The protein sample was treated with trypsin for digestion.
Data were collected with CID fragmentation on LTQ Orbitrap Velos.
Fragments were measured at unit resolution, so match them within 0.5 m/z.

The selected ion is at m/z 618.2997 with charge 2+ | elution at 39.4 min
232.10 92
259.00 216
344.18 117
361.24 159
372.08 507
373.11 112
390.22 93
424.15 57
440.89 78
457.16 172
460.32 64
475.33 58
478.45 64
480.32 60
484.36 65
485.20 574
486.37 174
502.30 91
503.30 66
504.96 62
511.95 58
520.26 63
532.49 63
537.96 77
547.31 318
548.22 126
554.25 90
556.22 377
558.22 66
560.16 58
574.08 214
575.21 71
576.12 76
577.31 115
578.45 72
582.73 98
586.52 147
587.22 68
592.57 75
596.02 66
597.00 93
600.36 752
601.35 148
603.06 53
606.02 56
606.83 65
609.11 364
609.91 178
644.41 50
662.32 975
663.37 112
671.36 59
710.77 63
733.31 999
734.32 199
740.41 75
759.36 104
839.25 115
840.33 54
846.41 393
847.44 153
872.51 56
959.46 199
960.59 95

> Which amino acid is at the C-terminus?
Arginine, written R.

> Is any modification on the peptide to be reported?
Yes. On the peptide: oxidation on M2.

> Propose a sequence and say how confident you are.
EM(ox)ILADSVEGR [99%]

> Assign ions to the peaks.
{"y(2)+": 232.10, "b(2)-H2O+": 259.00, "y(3)-NH3+": 344.18, "y(3)+": 361.24, "b(3)-H2O+": 372.08, "b(3)-H2O+ M+1": 373.11, "b(3)+": 390.22, "y(4)+": 460.32, "a(4)+": 475.33, "y(9)++": 480.32, "b(4)-H2O+": 485.20, "b(4)-H2O+ M+1": 486.37, "y(5)+": 547.31, "y(5)+ M+1": 548.22, "y(10)++": 554.25, "b(5)-H2O+": 556.22, "precursor-H2O++": 609.11, "y(6)+": 662.32, "y(6)+ M+1": 663.37, "b(6)-H2O+": 671.36, "y(7)+": 733.31, "y(7)+ M+1": 734.32, "y(8)+": 846.41, "y(8)+ M+1": 847.44, "y(9)+": 959.46, "y(9)+ M+1": 960.59}